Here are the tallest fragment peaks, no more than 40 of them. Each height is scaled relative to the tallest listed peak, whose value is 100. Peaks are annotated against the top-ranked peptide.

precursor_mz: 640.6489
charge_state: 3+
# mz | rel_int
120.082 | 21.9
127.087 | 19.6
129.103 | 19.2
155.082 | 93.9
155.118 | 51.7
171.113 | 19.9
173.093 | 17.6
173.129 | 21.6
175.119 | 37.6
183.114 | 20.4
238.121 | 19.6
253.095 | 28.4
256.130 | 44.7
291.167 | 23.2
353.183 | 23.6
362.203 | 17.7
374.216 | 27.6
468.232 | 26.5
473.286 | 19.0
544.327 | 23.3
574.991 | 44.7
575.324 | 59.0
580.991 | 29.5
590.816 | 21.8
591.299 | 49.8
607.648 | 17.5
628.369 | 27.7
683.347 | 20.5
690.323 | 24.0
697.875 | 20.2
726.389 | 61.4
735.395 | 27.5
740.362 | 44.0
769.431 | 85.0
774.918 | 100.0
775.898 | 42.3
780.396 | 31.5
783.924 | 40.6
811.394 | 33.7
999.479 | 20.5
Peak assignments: {"175.119": "y1", "374.216": "y4", "473.286": "y5", "544.327": "y6", "769.431": "y8", "690.323": "y13 2+", "173.093": "b2", "590.816": "y12-H3PO4 2+", "697.875": "y14-H3PO4 2+", "726.389": "y15-H3PO4 2+", "774.918": "y16-H3PO4 2+", "155.082": "b2-H2O", "256.130": "b3-H2O", "353.183": "b4-H2O", "171.113": "int GL"}
Best candidate: ATTPGLTGRES(ph)PQAVAGAR
Estimated probability: 98%
Modifications: phosphorylation on S11
Chemical formula: C76H131N26O30P
Cleavages seen: 7 of 18
Observed mass: 1918.925 Da
Order not fixed by the main ion series: A1-T2, T3-L6, T7-S11, P12-Q13, A16-A18

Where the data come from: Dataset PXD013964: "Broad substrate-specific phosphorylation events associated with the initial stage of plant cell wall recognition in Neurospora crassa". The origin of the sample is Neurospora crassa. Sample conditions: strain: FGSC 2489; genotype: wild type; medium: Vogel's salts, pre-grown on 2% sucrose; treatment: cellobiose; dose: 0.5%; time: 2 minute; extract: IMAC phosphopeptide enrichment. Mass spectrometer used: Q Exactive.